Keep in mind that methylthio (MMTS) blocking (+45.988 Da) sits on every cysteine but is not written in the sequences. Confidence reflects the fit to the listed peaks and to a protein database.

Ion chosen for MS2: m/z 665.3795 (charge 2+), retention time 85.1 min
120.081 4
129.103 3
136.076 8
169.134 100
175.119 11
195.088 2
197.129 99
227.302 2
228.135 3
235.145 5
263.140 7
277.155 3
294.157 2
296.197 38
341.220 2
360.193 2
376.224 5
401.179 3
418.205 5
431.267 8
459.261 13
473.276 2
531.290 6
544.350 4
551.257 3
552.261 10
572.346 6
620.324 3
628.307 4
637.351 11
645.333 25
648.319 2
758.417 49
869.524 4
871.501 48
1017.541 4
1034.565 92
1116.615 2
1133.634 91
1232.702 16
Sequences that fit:
* PVVYLINLNER (confidence 0.99)
Molecular formula: C61H100N16O17
Calculated mass: 1328.7452 Da
Bonds covered: 9 of 10
Taxon: Arabidopsis thaliana
Ion assignments: 136.076 -> imm Y | 169.134 -> a2 | 175.119 -> y1 | 197.129 -> b2 | 228.135 -> IN internal | 235.145 -> VY-CO internal | 263.140 -> VY internal | 277.155 -> YL internal | 296.197 -> b3 | 341.220 -> LIN internal | 376.224 -> VYL internal | 401.179 -> y3-NH3 | 418.205 -> y3 | 431.267 -> a4 | 459.261 -> b4 | 531.290 -> y4 | 544.350 -> a5 | 572.346 -> b5 | 628.307 -> y5-NH3 | 645.333 -> y5 | 758.417 -> y6 | 871.501 -> y7 | 1017.541 -> y8-NH3 | 1034.565 -> y8 | 1116.615 -> y9-NH3 | 1133.634 -> y9 | 1232.702 -> y10

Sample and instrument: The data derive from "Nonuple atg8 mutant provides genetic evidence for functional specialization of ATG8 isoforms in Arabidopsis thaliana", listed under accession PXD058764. The analysed material came from Arabidopsis thaliana. Experimental condition: strain: Col-0; material: seedlings, 7-day-old; extract: streptavidin pull-down of biotinylated proteins, on-bead trypsin digest. Protein cleavage by trypsin. Instrument = Orbitrap Exploris 480; fragmentation = HCD.